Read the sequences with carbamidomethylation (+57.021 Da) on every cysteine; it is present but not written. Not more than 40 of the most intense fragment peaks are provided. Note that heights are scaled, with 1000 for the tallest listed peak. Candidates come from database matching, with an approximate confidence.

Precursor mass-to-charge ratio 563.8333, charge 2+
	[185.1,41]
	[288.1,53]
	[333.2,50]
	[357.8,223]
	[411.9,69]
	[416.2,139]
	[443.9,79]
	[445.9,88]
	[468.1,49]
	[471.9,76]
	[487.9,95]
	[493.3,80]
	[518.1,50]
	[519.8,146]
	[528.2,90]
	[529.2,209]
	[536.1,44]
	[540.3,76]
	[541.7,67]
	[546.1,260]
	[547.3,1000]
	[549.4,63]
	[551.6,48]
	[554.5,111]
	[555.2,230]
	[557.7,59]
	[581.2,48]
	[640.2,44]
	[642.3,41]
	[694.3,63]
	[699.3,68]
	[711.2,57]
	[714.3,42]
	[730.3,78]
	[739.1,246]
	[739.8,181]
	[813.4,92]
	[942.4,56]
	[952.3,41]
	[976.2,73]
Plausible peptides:
  LAENGLIQIR 99%
Monoisotopic mass: 1125.6506 Da; Share of listed intensity explained: 25%; Protein: Uncharacterized HTH-type transcriptional regulator YdfH (ydfH, P0ACM3); Residues: 59-68; Taxon: Escherichia coli
Fragment assignments:
| m/z | ion |
|---|---|
| 288.1 | y2 |
| 416.2 | y3 |
| 529.2 | y4 |
| 642.3 | y5 |
| 699.3 | y6 |
| 813.4 | y7 |
| 942.4 | y8 |
| 471.9 | y8²⁺ |
| 185.1 | b2 |
| 711.2 | b7 |
| 952.3 | b9 |
| 468.1 | b5-NH3 |
| 581.2 | b6-NH3 |
| 694.3 | b7-NH3 |
| 554.5 | parent-H2O²⁺ |

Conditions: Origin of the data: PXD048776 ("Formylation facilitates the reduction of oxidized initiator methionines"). Sampled organism(s): Escherichia coli. The study asks how formylation or acetylation of initiator methionines affects their oxidation and their enzymatic reduction by methionine sulfoxide reductases. These two runs appear to be in vitro assays of a formylated MobB N-terminal substrate reduced by MsrA or by MsrB. Sample conditions: method: C18 nanoLC, Orbitrap Fusion Lumos, positive mode, DDA CID. Digestion: trypsin. Fragmentation = CID. Fragments were measured at unit resolution, so match them within 0.5 m/z.